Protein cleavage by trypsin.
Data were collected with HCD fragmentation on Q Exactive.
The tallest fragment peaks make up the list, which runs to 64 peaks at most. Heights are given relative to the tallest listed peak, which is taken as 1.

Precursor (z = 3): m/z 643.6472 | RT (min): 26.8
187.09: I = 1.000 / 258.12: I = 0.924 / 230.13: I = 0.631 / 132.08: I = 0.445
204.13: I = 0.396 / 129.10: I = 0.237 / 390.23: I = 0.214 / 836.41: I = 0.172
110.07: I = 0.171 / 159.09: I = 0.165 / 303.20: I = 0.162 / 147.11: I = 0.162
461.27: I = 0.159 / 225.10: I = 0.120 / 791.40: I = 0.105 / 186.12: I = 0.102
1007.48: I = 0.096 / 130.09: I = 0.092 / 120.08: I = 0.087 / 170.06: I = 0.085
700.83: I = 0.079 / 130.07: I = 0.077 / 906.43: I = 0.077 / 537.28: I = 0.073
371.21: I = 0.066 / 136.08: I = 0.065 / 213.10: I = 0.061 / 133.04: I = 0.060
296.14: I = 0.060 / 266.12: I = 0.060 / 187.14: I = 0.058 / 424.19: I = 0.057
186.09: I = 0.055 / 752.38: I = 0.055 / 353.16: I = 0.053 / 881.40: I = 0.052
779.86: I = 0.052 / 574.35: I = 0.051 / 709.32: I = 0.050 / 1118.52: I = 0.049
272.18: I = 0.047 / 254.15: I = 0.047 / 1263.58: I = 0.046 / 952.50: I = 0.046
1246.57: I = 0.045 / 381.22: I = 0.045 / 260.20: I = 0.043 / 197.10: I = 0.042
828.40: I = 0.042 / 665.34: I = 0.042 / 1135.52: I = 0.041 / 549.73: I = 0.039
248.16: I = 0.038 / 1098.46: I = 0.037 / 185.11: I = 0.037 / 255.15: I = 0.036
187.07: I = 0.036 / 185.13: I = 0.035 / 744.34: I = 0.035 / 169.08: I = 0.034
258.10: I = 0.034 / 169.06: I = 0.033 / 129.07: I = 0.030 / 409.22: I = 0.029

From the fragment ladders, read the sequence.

Precursor m/z 643.6472, charge 3+, neutral mass 1927.920 Da.

We read the y series from the C-terminus, starting from water plus a proton (19.018):
y1 147.11: +128.09 = K
y2 204.13: +57.02 = G
y3 303.20: +99.07 = V
y4 390.23: +87.03 = S
y5 461.27: +71.04 = A
y6 574.35: +113.08 = L/I
y8 791.40: +217.05 = perhaps C(+57.02) + G (order unknown)
y9 906.43: +115.03 = D
y10 1007.48: +101.05 = T
y11 1135.52: +128.04 = Q
y12 1263.58: +128.06 = Q
From the last y ion to the intact peptide (MH+): 665.35 = an unread stretch

b series read N-terminus first; origin at a proton (1.007):
b2 258.12: +257.11 = perhaps A + W, or E + Q (order unknown)
b3 371.21: +113.09 = L/I

Joining the ladders at b 371.21 and y 1263.58: 295.14 = an unread stretch

The steps fix {257.11}L{295.14}QQTD{217.05}LASVGK, where a mass stands for residues that they leave open. L = Leu or Ile.

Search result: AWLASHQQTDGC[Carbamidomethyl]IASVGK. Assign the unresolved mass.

- AW: calculated 257.116, observed 257.11
- ASH: calculated 295.128, observed 295.14
- GC[Carbamidomethyl]: calculated 217.052, observed 217.05
The whole peptide comes to 1927.921 Da, against 1927.920 measured.

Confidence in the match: 99%
Labelled peaks:
  110.07 imm. H
  129.10 y1-18
  130.09 y1-17
  133.04 imm. C(cam)
  147.11 y1
  159.09 imm. W
  185.13 internal-LA
  186.12 y2-18
  197.10 internal-SH-28
  204.13 y2
  225.10 internal-SH
  230.13 a2
  258.12 b2
  266.12 internal-HQ
  296.14 internal-ASH
  303.20 y3
  353.16 internal-SHQ
  371.21 b3
  390.23 y4
  409.22 internal-LASH
  424.19 internal-ASHQ
  461.27 y5
  574.35 y6
  700.83 y13^2
  744.34 y14^2
  779.86 y15^2
  791.40 y8
  836.41 y16^2
  906.43 y9
  1007.48 y10
  1118.52 y11-17
  1135.52 y11
  1246.57 y12-17
  1263.58 y12